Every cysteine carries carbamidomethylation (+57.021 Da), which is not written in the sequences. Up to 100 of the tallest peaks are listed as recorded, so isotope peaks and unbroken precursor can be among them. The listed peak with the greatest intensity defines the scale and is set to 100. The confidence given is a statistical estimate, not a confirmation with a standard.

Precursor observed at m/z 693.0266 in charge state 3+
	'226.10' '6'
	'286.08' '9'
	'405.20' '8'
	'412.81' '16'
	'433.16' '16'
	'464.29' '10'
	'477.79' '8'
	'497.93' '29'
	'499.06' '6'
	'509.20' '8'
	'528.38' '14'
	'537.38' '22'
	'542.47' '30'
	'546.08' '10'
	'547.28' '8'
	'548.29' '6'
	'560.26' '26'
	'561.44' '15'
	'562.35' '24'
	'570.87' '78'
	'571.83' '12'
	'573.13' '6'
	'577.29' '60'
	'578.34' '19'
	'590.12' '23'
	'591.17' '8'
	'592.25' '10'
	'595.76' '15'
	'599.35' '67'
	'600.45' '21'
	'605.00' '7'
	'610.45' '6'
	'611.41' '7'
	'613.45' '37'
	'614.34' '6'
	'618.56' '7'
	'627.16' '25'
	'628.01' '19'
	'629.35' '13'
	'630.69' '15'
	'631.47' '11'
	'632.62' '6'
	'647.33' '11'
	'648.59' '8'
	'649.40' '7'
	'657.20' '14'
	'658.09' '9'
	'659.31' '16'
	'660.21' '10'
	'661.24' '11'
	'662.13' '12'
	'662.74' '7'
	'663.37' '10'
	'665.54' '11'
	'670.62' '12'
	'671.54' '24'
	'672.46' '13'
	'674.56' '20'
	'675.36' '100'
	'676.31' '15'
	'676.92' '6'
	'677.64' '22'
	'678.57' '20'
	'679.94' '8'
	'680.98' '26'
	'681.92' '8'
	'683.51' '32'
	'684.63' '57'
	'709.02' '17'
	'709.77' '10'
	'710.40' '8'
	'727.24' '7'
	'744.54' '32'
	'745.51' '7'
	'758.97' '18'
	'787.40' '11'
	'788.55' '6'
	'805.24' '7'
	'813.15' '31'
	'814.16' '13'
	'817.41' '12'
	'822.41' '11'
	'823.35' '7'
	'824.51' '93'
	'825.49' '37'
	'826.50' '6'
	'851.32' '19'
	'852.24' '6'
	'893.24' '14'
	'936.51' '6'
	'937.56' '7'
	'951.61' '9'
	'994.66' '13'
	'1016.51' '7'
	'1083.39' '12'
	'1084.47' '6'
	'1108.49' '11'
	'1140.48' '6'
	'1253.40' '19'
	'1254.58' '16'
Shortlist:
1) (fo)-YTCHVQHEGLPKPLTLR: fair
2) YT(fo)CHVQHEGLPKPLTLR: speculative
Ion assignments (top candidate):
- 824.51: y7
- 570.87: b9^2
- 599.35: y5
- 825.49: y7 iso1
- 744.54: y13^2
- 813.15: y14^2
- 542.47: b8^2 or y14^3
- 497.93: y9^2
- 627.16: b10^2
- 590.12: b4
- 600.45: y5 iso1
- 1253.40: b10
- 1254.58: b10 iso1
- 893.24: y15^2
- 994.66: y9
- 817.41: b6
- 1083.39: b8
- 710.40: y6-NH3
- 591.17: b4 iso1
- 477.79: b7^2
- 937.56: y8
- 1140.48: b9
- 1084.47: b8 iso1

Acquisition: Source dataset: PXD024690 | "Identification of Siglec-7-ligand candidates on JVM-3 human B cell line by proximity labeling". Organism of origin: Homo sapiens. Conditions of this sample: strain: JVM-3; material: cells; treatment: Siglec-7-Fc bait; extract: streptavidin pull-down of proximity-biotinylated proteins. Peptides were produced with trypsin as the protease. Acquisition: CID on LTQ Orbitrap Elite. Expect fragment mass errors of up to 0.5 m/z.